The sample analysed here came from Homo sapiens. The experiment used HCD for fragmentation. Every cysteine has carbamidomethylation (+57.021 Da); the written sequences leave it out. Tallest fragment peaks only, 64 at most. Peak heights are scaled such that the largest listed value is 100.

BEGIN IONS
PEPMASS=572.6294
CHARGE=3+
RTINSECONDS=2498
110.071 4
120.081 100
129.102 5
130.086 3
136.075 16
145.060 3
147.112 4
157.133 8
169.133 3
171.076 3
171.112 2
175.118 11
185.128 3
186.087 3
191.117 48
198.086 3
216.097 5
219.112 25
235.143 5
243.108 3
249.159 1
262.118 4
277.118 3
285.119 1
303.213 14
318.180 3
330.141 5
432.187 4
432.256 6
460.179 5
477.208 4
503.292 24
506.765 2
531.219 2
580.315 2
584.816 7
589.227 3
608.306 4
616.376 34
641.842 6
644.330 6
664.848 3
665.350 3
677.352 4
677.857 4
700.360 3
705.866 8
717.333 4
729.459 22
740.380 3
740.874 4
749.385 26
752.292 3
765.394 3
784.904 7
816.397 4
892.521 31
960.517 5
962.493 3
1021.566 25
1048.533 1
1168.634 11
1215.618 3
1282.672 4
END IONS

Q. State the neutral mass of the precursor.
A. First m/z − 1.00728, then × 3: 1714.866 Da.

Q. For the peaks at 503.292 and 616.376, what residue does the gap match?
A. Observed difference: 113.084. Matching residue: leucine or isoleucine (L/I). Residue mass: 113.084.

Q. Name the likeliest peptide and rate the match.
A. FASGANFEYIIAEKR [99%]

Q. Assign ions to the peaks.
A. [(175.118, "y1"), (303.213, "y2"), (432.256, "y3"), (503.292, "y4"), (616.376, "y5"), (729.459, "y6"), (892.521, "y7"), (1021.566, "y8"), (1168.634, "y9"), (584.816, "y9²⁺"), (1282.672, "y10"), (641.842, "y10²⁺"), (705.866, "y12²⁺"), (749.385, "y13²⁺"), (784.904, "y14²⁺"), (219.112, "b2"), (740.380, "y13-H2O²⁺"), (740.874, "y13-NH3²⁺"), (531.219, "b6-NH3"), (191.117, "a2"), (145.060, "int SG"), (157.133, "int IA-CO"), (185.128, "int IA"), (186.087, "int AN"), (198.086, "int ASG-H2O"), (216.097, "int ASG"), (243.108, "int GAN"), (262.118, "int NF"), (277.118, "int FE"), (330.141, "int SGAN"), (120.081, "Imm-F"), (136.075, "Imm-Y")]

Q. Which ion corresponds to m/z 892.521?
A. m/z 892.521, ion y7, the last 7 residues (YIIAEKR), charge 1+.

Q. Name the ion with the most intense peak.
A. m/z 120.081, ion Imm-F, the immonium ion of phenylalanine.

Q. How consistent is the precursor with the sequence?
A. The mass error is -0.9 ppm, as the calculated m/z is 572.6299.